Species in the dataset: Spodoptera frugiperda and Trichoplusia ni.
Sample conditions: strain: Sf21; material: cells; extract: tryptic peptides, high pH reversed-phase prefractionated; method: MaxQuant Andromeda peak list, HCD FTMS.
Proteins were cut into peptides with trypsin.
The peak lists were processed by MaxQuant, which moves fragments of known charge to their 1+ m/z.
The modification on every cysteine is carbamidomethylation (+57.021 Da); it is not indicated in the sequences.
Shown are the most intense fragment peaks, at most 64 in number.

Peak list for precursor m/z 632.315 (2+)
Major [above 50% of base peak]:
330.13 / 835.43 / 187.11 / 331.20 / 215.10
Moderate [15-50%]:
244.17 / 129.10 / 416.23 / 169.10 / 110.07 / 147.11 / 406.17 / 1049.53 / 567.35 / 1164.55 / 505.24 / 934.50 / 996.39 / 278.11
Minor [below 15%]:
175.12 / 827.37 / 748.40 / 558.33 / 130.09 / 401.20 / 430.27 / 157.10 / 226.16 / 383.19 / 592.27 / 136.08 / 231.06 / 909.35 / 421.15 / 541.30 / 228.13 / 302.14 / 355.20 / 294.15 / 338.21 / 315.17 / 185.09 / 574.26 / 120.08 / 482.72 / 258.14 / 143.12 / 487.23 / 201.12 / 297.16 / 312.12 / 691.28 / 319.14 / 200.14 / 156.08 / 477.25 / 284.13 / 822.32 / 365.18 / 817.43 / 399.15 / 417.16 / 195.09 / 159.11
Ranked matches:
  VDDVSW(+3.99)QVSPK, probability 90%
Mods: oxidation to kynurenine on W6 | Elemental formula: C55H86N14O20 | Theoretical neutral mass: 1262.6143 Da | Share of listed intensity explained: 70% | Organism: Spodoptera frugiperda
Peaks accounted for: [(129.10, "y1-H2O"), (130.09, "y1-NH3"), (147.11, "y1"), (157.10, "int(SP-CO)"), (185.09, "int(SP)"), (187.11, "a2"), (200.14, "int(QV-CO)"), (215.10, "b2"), (226.16, "y2-H2O"), (228.13, "int(QV)"), (231.06, "int(DD)"), (244.17, "y2"), (278.11, "int(SW(+3.99))"), (297.16, "int(QVS-H2O)"), (302.14, "a3"), (312.12, "b3-H2O"), (315.17, "int(QVS)"), (319.14, "int(W(+3.99)Q)"), (330.13, "b3"), (331.20, "y3"), (406.17, "int(SW(+3.99)Q)"), (417.16, "int(DDVS)"), (430.27, "y4"), (505.24, "int(VSW(+3.99)Q)"), (541.30, "y5-NH3"), (558.33, "y5"), (748.40, "y6"), (817.43, "y7-H2O"), (835.43, "y7"), (934.50, "y8"), (1049.53, "y9"), (1164.55, "y10")]